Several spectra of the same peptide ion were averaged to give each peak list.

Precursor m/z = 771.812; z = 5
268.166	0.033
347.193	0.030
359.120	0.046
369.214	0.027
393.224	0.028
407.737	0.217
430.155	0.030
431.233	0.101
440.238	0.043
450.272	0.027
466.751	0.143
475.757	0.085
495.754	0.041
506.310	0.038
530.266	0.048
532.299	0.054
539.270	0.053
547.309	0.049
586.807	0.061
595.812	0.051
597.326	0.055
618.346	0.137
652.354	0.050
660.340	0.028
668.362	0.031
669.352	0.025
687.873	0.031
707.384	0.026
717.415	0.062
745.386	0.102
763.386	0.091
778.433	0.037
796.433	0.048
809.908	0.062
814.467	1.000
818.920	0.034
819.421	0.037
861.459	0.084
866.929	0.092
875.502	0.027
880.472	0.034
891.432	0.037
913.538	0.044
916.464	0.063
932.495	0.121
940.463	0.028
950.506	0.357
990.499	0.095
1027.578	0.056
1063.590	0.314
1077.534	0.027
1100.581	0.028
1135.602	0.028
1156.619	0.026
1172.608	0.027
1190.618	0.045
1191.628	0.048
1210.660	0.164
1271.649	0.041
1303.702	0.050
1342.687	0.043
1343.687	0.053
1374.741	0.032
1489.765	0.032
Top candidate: AIAHLGGSATAIFPAGGATGEHLVSLLADENVPVATVEAK
Confidence: almost certain, 99%
Mods: none | Chemical formula: C171H276N46O55 | Calculated monoisotopic mass: 3854.0214 Da | Matched intensity: 71% | Bonds covered: 19 of 39 | Protein: ATP-dependent 6-phosphofructokinase isozyme 2 (pfkB, P06999) | Order not shown by the fragments: A1-H4, G6-S8, A9-T10, P14-G20, E21-V24, S25-L27, T36-V37, E38-K40
What each peak is:
  268.166 int(PVA)
  347.193 y3
  359.120 int(DEN)
  369.214 int(PVAT)
  393.224 b4
  407.737 y8 2+
  430.155 int(ADEN)
  431.233 b10-H2O 2+
  440.238 b10 2+
  466.751 b11-H2O 2+
  475.757 b11 2+
  506.310 b5
  532.299 b12 2+
  547.309 y5
  597.326 int(PVATVE)
  618.346 y6
  707.384 b8
  717.415 y7
  814.467 y8
  861.459 b20 2+
  913.538 y9
  932.495 b11-H2O
  950.506 b11
  1027.578 y10
  1063.590 b12
  1100.581 b24 2+
  1156.619 y11
  1191.628 b26-H2O 2+
  1210.660 b13
  1271.649 y12
  1342.687 y13
  1343.687 y13 13C

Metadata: Sample organism: Escherichia coli. The peptide ions were fragmented by HCD.